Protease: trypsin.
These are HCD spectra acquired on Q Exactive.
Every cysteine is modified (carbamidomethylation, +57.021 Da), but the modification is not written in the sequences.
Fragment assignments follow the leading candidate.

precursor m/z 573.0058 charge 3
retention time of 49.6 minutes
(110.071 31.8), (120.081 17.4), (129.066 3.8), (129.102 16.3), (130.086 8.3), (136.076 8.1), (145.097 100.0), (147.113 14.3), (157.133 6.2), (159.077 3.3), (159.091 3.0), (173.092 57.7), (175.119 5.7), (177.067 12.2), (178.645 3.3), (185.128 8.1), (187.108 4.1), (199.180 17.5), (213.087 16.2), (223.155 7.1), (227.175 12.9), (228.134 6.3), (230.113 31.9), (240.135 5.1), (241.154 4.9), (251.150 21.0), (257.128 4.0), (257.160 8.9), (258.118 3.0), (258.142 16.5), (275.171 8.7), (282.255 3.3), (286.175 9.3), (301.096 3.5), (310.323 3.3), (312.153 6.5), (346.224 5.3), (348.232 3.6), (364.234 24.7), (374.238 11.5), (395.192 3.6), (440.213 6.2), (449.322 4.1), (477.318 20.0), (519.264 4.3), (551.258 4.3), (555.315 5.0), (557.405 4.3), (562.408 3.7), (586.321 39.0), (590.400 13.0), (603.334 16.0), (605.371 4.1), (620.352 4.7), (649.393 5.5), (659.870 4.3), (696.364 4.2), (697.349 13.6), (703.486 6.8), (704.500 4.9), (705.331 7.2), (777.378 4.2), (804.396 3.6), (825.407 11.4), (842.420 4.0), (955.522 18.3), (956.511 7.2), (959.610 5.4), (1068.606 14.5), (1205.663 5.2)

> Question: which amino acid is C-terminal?
K, lysine.

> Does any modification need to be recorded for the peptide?
No, none to report.

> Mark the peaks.
y1	147.113
y2	275.171
y3	374.238
y5	586.321
y8	955.522
y9	1068.606
y10	1205.663
y10^2+	603.334
y11^2+	659.870
b2	173.092
b3	286.175
b6	649.393
y1-H2O	129.102
y1-NH3	130.086
y2-H2O	257.160
y2-NH3	258.142
y6-H2O	696.364
y6-NH3	697.349
y7-NH3	825.407
a2	145.097
internal AL-CO	157.133
internal AL	185.128
internal LL-CO	199.180
internal PD	213.087
internal IH-CO	223.155
internal LL	227.175
internal VQ	228.134
internal IH	251.150
internal PDV	312.153
internal LIH	364.234
internal QPDV	440.213
internal LLIH	477.318
Imm-H	110.071

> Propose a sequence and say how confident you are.
TALLIHLLQQPDVQK (confident)

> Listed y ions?
y1, y2, y3, y5, y8, y9, y10 and y11.

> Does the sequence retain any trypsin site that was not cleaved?
No missed sites.

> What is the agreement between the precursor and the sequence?
Referenced to the computed m/z of 573.0051, the error is +1.3 ppm.

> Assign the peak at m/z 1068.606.
m/z 1068.606 = y9; the last 9 residues (LLQQPDVQK), charge 1+.